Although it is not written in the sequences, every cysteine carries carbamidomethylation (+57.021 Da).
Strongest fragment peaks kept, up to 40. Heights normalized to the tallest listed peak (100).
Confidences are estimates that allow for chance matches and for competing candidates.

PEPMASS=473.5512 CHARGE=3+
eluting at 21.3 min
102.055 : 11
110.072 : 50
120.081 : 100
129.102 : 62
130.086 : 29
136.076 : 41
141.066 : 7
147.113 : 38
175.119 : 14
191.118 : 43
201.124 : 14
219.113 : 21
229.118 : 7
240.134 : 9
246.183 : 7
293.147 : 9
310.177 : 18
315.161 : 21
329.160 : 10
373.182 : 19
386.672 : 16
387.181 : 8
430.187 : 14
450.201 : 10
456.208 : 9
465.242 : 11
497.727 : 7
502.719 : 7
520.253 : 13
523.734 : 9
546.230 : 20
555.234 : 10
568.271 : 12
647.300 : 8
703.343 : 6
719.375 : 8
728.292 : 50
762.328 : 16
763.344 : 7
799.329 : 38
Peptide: TRDFHDSYSYK
Match probability: 0.99
Mods: none | Error: +3.9 ppm | Explained intensity: 62% | Backbone bonds with an ion: 7 of 10 | Residues whose order the peaks leave open: T1-D3, Y8-S9
Peak annotations: 147.113 y1, 310.177 y2, 647.300 y5, 762.328 y6, 450.201 y7 2+, 523.734 y8 2+, 373.182 b3, 520.253 b4, 329.160 b5 2+, 386.672 b6 2+, 430.187 b7 2+, 555.234 b9 2+, 129.102 y1-H2O, 130.086 y1-NH3, 293.147 y2-NH3, 502.719 b8-H2O 2+, 546.230 b9-H2O 2+, 110.072 H immonium, 120.081 F immonium, 136.076 Y immonium

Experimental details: In terms of species, the sample is from Homo sapiens. Recorded for this sample: strain: U2OS; treatment: hydroxyurea; time: 2 h; extract: His10-SUMO-2 conjugate purification (denaturing). Peptides were produced with trypsin as the protease. Fragmentation was done with HCD.